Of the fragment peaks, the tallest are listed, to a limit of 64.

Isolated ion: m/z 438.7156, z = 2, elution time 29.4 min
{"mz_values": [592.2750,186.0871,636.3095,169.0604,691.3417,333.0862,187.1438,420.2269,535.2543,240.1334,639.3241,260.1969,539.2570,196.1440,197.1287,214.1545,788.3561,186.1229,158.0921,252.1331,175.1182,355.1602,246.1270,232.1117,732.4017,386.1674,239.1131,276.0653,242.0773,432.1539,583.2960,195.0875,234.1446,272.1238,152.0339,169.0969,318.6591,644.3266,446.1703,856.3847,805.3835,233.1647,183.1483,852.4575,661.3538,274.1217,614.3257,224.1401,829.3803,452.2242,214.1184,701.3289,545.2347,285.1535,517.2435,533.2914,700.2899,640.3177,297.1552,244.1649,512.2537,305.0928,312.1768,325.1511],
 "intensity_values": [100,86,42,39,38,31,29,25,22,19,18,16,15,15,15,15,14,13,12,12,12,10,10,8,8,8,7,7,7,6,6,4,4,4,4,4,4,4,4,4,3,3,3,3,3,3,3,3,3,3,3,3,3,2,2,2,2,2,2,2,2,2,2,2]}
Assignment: ANVGDC[+57.0215]IK (prob. 50%); ANVGDC[+57.0215]LK (prob. 50%)
Leucine and isoleucine cannot be told apart here.
Neutral mass: 875.417 Da
Peak assignments under the best match: 158.0921 [a2], 169.0604 [b2-NH3], 186.0871 [b2], 186.1229 [int. NV-CO], 214.1184 [int. NV], 246.1270 [int. C[+57.0215]I-CO], 260.1969 [y2], 272.1238 [int. VGD], 274.1217 [int. C[+57.0215]I], 276.0653 [int. DC[+57.0215]], 285.1535 [b3], 325.1511 [b4-NH3], 333.0862 [int. GDC[+57.0215]], 386.1674 [int. NVGD], 420.2269 [y3], 432.1539 [int. VGDC[+57.0215]], 446.1703 [int. GDC[+57.0215]I], 517.2435 [y4-H2O], 535.2543 [y4], 592.2750 [y5], 691.3417 [y6], 788.3561 [y7-NH3], 805.3835 [y7]

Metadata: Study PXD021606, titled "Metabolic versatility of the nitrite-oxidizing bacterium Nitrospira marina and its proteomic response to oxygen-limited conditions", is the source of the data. Source species: Nitrospira marina Nb-295. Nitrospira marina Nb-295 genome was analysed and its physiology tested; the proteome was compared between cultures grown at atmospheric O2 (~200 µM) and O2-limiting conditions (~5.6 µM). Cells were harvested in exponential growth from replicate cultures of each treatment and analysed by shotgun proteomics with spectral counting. Experimental condition: strain: Nb-295; material: cells. The protease used was trypsin. Spectrometer: Q Exactive.